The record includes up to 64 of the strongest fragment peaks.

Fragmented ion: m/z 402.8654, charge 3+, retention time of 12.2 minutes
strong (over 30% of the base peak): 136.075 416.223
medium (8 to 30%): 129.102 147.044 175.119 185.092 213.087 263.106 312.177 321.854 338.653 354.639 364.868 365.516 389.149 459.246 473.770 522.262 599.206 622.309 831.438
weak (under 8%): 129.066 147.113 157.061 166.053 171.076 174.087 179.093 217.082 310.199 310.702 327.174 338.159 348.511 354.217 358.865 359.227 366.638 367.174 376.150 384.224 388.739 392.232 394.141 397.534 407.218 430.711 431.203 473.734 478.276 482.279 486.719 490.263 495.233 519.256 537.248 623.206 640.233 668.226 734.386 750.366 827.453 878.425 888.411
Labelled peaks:
136.075  imm(Y)
166.053  y1
263.106  y2
348.511  y9(3+)
376.150  b3
384.224  y7-CH4SO(2+)
407.218  y7-H2O(2+)
416.223  y7(2+)
473.734  y8(2+)
490.263  y9-CH4SO(2+)
519.256  y4
522.262  y9(2+)
734.386  y6
831.438  y7
Likeliest peptide: YPDPSKQKPM[Oxidation]
Reliability: very high, 99%
Chemical formula: C53H83N13O17S; Calculated monoisotopic mass: 1205.5751 Da; Mass error: -0.6 ppm; Matched intensity: 38%; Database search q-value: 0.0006; From protein: Tyrosine--tRNA ligase, cytoplasmic (YARS1, P54577); Taxon: Homo sapiens; Neutral mass: 1205.574 Da; Order taken from the database: S5-K6, Q7-K8

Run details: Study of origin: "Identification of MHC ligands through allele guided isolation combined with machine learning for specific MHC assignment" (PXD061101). Biological source: Homo sapiens. Experimental condition: strain: LP-1; material: cell line MHC class I immunopeptides; extract: sequential acetonitrile elution (mix). Measurement was carried out with no protease digestion. MS2 spectra: HCD, acquired on Q Exactive.